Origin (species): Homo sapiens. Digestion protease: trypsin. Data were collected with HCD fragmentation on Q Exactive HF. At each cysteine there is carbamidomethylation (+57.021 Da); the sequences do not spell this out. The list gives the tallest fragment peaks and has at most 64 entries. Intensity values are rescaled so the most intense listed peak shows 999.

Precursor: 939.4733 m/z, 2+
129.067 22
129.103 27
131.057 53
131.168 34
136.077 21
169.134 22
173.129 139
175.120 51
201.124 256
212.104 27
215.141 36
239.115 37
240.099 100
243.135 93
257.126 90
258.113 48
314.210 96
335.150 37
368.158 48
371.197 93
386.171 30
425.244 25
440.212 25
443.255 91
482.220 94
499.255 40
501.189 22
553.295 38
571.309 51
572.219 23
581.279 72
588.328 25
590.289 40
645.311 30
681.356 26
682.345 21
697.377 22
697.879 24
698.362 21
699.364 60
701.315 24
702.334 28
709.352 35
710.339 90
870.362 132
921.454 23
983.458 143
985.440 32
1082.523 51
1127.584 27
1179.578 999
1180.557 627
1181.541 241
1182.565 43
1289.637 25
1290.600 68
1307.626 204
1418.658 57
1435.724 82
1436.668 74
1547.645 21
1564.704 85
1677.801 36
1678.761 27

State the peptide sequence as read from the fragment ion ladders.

The precursor's neutral mass is 1876.932 Da, given m/z 939.4733 and charge 2+.

y ladder, starting at 19.018 for water plus a proton, read from the C-terminus:
y1 175.120: +156.102 = R
y2 335.150: +160.030 = C(+57.02)
y3 482.220: +147.070 = F
y4 581.279: +99.059 = V
y5 710.339: +129.060 = E
y6 870.362: +160.023 = C(+57.02)
y7 983.458: +113.096 = L/I
y8 1082.523: +99.065 = V
y9 1179.578: +97.055 = P
y10 1307.626: +128.048 = Q
y? 1677.801: +370.175 = residues not identified by this step
MH+ minus the last y ion: 200.14 = residues not identified by this step

b series from the N-terminal end, starting value H+ (1.007):
b2 201.124: +200.117 = possibly L/I + S, or T + V
b3 314.210: +113.086 = L/I
b4 443.255: +129.045 = E
b5 571.309: +128.054 = Q
b6 699.364: +128.055 = Q

Reading, N- to C-terminus: [200.117 Da]LEQQPVLCEVFCR (unresolved stretches are given as masses). Read L as L or I.

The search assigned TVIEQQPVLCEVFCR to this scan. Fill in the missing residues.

200.117 Da is TV, whose residues add up to 200.116.
Its calculated mass is 1876.918 Da, and the precursor gives 1876.932.

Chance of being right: 99%
Interpreted peaks: [(173.129, "a2"), (175.120, "y1"), (201.124, "b2"), (215.141, "internal IE-CO"), (243.135, "internal IE"), (257.126, "internal QQ"), (314.210, "b3"), (335.150, "y2"), (368.158, "internal EQQ-H2O"), (371.197, "internal IEQ"), (386.171, "internal EQQ"), (425.244, "b4-H2O"), (443.255, "b4"), (482.220, "y3"), (499.255, "internal IEQQ"), (553.295, "b5-H2O"), (571.309, "b5"), (581.279, "y4"), (590.289, "y9++"), (645.311, "y10-H2O++"), (681.356, "b6-H2O"), (682.345, "b6-NH3"), (698.362, "internal PVLCEV"), (699.364, "b6"), (709.352, "y11-H2O++"), (710.339, "y5"), (870.362, "y6"), (983.458, "y7"), (1082.523, "y8"), (1179.578, "y9"), (1289.637, "y10-H2O"), (1290.600, "y10-NH3"), (1307.626, "y10"), (1418.658, "y11-NH3"), (1564.704, "y12"), (1677.801, "y13")]